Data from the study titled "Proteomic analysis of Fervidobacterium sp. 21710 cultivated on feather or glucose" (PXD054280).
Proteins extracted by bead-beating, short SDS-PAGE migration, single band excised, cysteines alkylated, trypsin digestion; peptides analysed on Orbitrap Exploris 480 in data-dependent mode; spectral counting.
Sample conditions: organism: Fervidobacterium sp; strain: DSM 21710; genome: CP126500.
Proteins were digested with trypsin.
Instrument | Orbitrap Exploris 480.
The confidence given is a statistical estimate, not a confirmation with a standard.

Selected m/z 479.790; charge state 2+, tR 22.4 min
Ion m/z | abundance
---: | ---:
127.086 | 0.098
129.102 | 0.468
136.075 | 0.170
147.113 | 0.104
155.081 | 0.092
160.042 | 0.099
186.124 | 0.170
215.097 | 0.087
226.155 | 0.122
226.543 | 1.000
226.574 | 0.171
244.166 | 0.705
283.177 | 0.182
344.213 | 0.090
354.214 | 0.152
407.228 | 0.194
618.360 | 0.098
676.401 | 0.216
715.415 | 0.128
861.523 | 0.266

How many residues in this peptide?
9 residues in total.

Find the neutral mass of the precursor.
957.565 Da, from (m/z − 1.00728) × 2.

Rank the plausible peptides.
* PGKAVVYPK [very high, 99%]

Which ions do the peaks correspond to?
m/z 147.113: y1
m/z 244.166: y2
m/z 407.228: y3
m/z 676.401: y6
m/z 861.523: y8
m/z 155.081: b2
m/z 283.177: b3
m/z 354.214: b4
m/z 715.415: b7
m/z 129.102: y1-18
m/z 226.155: y2-18
m/z 127.086: a2
m/z 186.124: int. GK
m/z 136.075: imm Y

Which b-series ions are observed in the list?
b2, b3, b4 and b7.

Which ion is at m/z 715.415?
The peak at m/z 715.415 comes from b7, that is, the first 7 residues (PGKAVVY), charge 1+.